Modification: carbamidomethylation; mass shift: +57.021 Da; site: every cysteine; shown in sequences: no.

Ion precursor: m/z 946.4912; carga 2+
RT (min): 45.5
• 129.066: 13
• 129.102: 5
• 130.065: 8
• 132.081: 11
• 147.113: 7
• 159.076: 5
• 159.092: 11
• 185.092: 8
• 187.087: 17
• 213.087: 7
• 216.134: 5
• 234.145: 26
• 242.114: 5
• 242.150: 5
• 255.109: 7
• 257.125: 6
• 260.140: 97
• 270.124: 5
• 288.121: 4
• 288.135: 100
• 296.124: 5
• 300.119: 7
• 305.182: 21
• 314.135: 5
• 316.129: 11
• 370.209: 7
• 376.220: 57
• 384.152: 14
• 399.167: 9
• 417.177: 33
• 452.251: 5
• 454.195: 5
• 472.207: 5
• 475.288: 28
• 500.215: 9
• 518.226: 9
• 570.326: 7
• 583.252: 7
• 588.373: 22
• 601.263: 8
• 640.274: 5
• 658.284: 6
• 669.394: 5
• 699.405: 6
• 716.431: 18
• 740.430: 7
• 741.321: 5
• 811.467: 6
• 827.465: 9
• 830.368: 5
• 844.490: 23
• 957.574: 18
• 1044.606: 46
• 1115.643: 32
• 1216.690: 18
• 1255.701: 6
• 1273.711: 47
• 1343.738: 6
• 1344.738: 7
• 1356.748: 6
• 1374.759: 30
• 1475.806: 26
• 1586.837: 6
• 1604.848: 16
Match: TWETTGTASLQQLVAASK
Reliability: tentative
Other possibilities: TWETTGTASLQQIVAASK (tentative)
Ion assignments (first sequence): 129.102 is y1-H2O+, 147.113 is y1+, 159.076 is internal-TG, 159.092 is immonium W, 216.134 is y2-H2O+, 234.145 is y2+, 242.150 is internal-LQ, 257.125 is internal-QQ, 260.140 is a2+, 270.124 is b2-H2O+, 288.135 is b2+, 305.182 is y3+, 316.129 is internal-WE, 370.209 is internal-LQQ, 376.220 is y4+, 399.167 is b3-H2O+, 417.177 is b3+, 475.288 is y5+, 500.215 is b4-H2O+, 518.226 is b4+, 588.373 is y6+, 601.263 is b5-H2O+, 658.284 is b6-H2O+, 699.405 is y7-NH3+, 716.431 is y7+, 827.465 is y8-NH3+, 830.368 is b8-H2O+, 844.490 is y8+, 957.574 is y9+, 1044.606 is y10+, 1115.643 is y11+, 1216.690 is y12+, 1255.701 is y13-H2O+, 1273.711 is y13+, 1356.748 is y14-H2O+, 1374.759 is y14+, 1475.806 is y15+, 1586.837 is y16-H2O+, 1604.848 is y16+

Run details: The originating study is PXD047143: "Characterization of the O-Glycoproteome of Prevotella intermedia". The sample was taken from Prevotella intermedia ATCC 25611 = DSM 20706. Recorded for this sample: strain: ATCC 25611. Digested with trypsin. The instrument in this experiment was Orbitrap Fusion Lumos.